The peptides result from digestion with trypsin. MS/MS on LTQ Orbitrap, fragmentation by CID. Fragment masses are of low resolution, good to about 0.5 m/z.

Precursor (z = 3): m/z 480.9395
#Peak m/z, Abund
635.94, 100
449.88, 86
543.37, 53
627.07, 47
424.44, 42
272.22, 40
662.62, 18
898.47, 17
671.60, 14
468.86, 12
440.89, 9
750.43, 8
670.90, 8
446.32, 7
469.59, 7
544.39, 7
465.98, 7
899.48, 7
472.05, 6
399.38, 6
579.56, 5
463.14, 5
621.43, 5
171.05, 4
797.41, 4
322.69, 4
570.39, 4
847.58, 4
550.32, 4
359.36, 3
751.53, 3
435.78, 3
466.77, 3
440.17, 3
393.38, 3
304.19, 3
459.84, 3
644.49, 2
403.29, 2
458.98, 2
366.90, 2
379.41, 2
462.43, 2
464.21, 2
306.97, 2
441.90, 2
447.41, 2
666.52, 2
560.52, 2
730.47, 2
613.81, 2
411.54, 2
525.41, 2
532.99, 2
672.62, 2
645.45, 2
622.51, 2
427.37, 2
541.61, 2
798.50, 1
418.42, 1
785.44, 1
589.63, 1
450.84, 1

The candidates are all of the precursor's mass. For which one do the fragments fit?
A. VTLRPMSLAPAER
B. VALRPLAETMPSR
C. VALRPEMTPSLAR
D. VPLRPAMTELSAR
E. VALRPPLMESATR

C fits best.

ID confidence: near certain, 99%
Interpreted peaks: 359.36 = y3 | 446.32 = y4 | 543.37 = y5 | 272.22 = y5++ | 644.49 = y6 | 322.69 = y6++ | 635.94 = y11++ | 424.44 = y11+++ | 671.60 = y12++ | 171.05 = b2 | 797.41 = b7 | 399.38 = b7++ | 898.47 = b8 | 449.88 = b8++ | 627.07 = y11-H2O++ | 662.62 = y12-H2O++ | 440.89 = b8-H2O++ | 447.41 = y4 isotope | 544.39 = y5 isotope | 798.50 = b7 isotope | 899.48 = b8 isotope